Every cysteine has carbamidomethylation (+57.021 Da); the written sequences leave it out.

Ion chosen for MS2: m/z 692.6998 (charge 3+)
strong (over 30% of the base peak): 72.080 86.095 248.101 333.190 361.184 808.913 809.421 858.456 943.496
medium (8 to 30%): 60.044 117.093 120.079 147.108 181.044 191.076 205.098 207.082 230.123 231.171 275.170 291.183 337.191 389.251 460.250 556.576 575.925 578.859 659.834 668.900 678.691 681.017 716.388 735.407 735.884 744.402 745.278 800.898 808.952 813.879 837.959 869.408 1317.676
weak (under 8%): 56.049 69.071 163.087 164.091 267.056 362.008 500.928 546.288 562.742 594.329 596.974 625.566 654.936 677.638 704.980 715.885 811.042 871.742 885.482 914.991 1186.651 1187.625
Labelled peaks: 60.04 -> imm S; 72.08 -> imm V; 86.10 -> imm L/I; 120.08 -> imm F; 163.09 -> a1; 248.10 -> b2; 275.17 -> y2; 333.19 -> a3; 361.18 -> b3; 460.25 -> b4; 715.89 -> y13²⁺; 735.41 -> y14-H2O²⁺; 735.88 -> y14-NH3²⁺; 744.40 -> y14²⁺; 808.91 -> y15²⁺; 809.42 -> y15²⁺ 13C; 858.46 -> y16²⁺; 885.48 -> y8; 914.99 -> y17²⁺; 943.50 -> y18²⁺; 1186.65 -> y11; 1317.68 -> y12
ID: [Carbamyl]-FGIVEGLMTTVHSITATQK
Estimated confidence: probable
Calculated monoisotopic mass: 2075.0721 Da
Mass error: +2.6 ppm

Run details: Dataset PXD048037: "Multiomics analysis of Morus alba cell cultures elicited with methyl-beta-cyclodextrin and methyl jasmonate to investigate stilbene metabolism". Sample from Morus alba. Experimental condition: material: suspension culture cells; extract: total protein, phenol extraction, tryptic digest. Proteins were cut into peptides with trypsin. Acquired on 6550 iFunnel Q-TOF LC/MS with CID.